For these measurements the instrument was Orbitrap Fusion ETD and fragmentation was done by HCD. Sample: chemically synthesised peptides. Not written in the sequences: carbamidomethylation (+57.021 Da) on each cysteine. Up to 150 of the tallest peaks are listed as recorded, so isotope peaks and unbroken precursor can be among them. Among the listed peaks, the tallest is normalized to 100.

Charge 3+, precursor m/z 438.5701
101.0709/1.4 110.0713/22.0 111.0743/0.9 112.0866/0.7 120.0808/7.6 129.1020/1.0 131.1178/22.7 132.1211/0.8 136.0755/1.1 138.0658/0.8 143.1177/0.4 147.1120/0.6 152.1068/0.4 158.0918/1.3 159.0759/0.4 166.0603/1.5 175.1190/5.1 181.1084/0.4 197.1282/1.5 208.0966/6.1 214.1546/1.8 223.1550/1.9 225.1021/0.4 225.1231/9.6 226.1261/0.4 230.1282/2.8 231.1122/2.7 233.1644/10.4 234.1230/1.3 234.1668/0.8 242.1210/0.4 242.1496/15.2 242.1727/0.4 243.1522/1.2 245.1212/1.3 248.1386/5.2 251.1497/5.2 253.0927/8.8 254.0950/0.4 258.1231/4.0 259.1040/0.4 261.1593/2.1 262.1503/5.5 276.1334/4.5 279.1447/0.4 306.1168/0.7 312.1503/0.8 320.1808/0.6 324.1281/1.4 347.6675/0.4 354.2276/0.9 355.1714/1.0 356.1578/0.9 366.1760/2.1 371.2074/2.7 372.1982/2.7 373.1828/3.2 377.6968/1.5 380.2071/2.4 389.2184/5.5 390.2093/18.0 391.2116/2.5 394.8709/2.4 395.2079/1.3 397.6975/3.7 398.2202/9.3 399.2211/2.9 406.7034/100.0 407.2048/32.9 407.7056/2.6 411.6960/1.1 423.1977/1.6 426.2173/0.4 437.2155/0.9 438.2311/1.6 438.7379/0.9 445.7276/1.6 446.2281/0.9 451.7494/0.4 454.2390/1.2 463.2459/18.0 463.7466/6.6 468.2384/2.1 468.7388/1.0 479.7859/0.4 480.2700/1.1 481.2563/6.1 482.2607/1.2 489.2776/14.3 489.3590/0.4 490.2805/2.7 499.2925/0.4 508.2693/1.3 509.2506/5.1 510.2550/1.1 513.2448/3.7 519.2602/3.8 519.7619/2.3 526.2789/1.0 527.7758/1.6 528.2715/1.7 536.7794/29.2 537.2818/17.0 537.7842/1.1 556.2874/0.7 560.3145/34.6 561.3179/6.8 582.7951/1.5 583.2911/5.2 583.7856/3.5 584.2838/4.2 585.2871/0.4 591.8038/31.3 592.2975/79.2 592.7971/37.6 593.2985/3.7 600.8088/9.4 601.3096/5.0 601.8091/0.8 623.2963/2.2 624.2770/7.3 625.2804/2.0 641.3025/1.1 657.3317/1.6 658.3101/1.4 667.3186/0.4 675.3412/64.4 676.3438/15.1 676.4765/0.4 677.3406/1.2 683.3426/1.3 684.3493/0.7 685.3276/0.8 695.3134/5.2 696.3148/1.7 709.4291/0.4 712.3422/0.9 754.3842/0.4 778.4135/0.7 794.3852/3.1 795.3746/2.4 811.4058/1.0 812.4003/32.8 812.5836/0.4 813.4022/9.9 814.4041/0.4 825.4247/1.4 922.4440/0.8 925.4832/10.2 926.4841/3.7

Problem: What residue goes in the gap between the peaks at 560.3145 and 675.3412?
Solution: The match is aspartate (D): gap 115.0267, residue mass 115.0269.

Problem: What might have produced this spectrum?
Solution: LQFLHDAVQSR
Posterior probability: 99%
Runners-up: none close

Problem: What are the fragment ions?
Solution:
mz,ion
101.0709,Q immonium
110.0713,H immonium
111.0743,H immonium isotope
112.0866,R-NH3 immonium
120.0808,F immonium
158.0918,y1-NH3+
175.1190,y1+
214.1546,a2+
223.1550,internal-LH-CO
225.1021,internal-HD-CO
225.1231,b2-NH3+
226.1261,b2-NH3+ isotope
233.1644,internal-FL-CO
234.1668,internal-FL-CO isotope
242.1496,b2+
243.1522,b2+ isotope
245.1212,y2-NH3+
248.1386,internal-QF-CO
251.1497,internal-LH
253.0927,internal-HD
254.0950,internal-HD isotope
261.1593,internal-FL
262.1503,y2+
276.1334,internal-QF
320.1808,b5++
324.1281,internal-HDA
366.1760,internal-LHD
371.2074,b3-H2O+
372.1982,y3-H2O+
373.1828,y3-NH3+
377.6968,b6++
389.2184,b3+
390.2093,y3+
391.2116,y3+ isotope
397.6975,y7-H2O++
398.2202,internal-FLH
399.2211,internal-FLH isotope
406.7034,y7++
407.2048,y7++ isotope
407.7056,y7++ 2nd isotope
423.1977,internal-HDAV
437.2155,internal-LHDA
454.2390,b8-NH3++
463.2459,y8++
463.7466,y8++ isotope
489.2776,y4+
490.2805,y4+ isotope
513.2448,internal-FLHD
526.2789,internal-QFLH
527.7758,y9-H2O++
528.2715,y9-NH3++
536.7794,y9++
537.2818,y9++ isotope
537.7842,y9++ 2nd isotope
560.3145,y5+
561.3179,y5+ isotope
591.8038,y10-H2O++
592.2975,y10-NH3++
592.7971,y10-NH3++ isotope
593.2985,y10-NH3++ 2nd isotope
600.8088,y10++
601.3096,y10++ isotope
601.8091,y10++ 2nd isotope
657.3317,y6-H2O+
658.3101,y6-NH3+
675.3412,y6+
676.3438,y6+ isotope
677.3406,y6+ 2nd isotope
754.3842,b6+
794.3852,y7-H2O+
795.3746,y7-NH3+
812.4003,y7+
813.4022,y7+ isotope
814.4041,y7+ 2nd isotope
825.4247,b7+
925.4832,y8+
926.4841,y8+ isotope

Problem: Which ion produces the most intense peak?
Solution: The annotation at m/z 406.7034 is y7++, which stands for the last 7 residues (HDAVQSR), charge 2+.

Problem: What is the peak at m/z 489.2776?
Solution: The signal at m/z 489.2776 is annotated y4+: the last 4 residues (VQSR), charge 1+.